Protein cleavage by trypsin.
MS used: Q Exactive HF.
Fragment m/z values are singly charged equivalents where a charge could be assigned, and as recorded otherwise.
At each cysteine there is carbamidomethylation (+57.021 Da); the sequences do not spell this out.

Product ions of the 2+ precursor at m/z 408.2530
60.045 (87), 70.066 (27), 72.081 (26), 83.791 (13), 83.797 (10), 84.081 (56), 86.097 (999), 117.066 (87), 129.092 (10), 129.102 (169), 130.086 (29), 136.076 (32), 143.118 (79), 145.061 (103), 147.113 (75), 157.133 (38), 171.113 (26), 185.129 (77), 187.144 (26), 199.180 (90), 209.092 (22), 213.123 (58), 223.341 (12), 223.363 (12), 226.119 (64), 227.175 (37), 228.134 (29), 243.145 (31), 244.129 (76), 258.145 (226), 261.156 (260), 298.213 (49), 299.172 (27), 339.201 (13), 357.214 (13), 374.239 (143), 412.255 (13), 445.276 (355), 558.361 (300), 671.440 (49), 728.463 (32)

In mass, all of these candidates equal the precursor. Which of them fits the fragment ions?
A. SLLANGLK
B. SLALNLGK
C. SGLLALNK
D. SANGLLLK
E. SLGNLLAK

C, namely SGLLALNK. Ion types: b and y; matched: 2 for A, 2 for B, 9 for C, 2 for D and 4 for E.

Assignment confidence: firm, 99%
Assigned peaks:
60.045	a1
84.081	K-NH3 immonium
86.097	L/I immonium
117.066	a2
129.102	y1-H2O
130.086	y1-NH3
143.118	int GL-CO
145.061	b2
147.113	y1
157.133	int LA-CO
171.113	int GL
185.129	int LA
199.180	int LL-CO
227.175	int LL
228.134	int LN
243.145	y2-H2O
244.129	y2-NH3
258.145	b3
261.156	y2
298.213	int LLA
299.172	int ALN
357.214	y3-NH3
374.239	y3
412.255	int LALN
445.276	y4
558.361	y5
671.440	y6
728.463	y7